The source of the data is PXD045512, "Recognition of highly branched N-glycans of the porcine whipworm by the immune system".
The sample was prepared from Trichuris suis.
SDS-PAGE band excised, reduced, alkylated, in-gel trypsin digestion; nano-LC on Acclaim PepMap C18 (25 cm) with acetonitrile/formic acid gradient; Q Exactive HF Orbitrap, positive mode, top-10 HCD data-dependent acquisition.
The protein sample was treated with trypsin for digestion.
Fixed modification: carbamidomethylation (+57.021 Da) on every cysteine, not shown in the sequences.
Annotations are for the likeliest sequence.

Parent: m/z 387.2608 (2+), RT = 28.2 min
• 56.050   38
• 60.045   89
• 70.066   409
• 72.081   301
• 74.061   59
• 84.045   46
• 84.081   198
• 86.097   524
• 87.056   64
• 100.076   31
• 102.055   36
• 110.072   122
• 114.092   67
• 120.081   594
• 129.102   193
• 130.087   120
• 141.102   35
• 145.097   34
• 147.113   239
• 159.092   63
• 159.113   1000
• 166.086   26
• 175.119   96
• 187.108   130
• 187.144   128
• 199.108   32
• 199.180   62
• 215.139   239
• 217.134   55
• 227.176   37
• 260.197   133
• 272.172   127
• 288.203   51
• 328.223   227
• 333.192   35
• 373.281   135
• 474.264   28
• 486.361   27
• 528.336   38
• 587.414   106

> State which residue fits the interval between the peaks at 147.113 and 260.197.
Observed 113.084, residue mass 113.084, matched to leucine or isoleucine (L/I).

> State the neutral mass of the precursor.
It is 772.507 Da, since (m/z − 1.00728) × 2 gives that value.

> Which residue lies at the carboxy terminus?
Lysine, i.e. K.

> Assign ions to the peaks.
147.113 is y1+, 260.197 is y2+, 373.281 is y3+, 486.361 is y4+, 587.414 is y5+, 187.108 is b2+, 129.102 is y1-H2O+, 130.087 is y1-NH3+, 60.045 is a1+, 159.113 is a2+, 187.144 is int TI-CO, 199.180 is int IL-CO, 215.139 is int TI, 227.176 is int IL, 328.223 is int TIL, 72.081 is immonium V, 74.061 is immonium T, 84.081 is immonium K-NH3, 86.097 is immonium L/I

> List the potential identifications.
1. SVTILIK | firm, 98%

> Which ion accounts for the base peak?
Identity of m/z 159.113: a2+ - the first 2 residues (SV), charge 1+, minus CO.

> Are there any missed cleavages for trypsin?
Count: 0.

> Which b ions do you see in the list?
b2.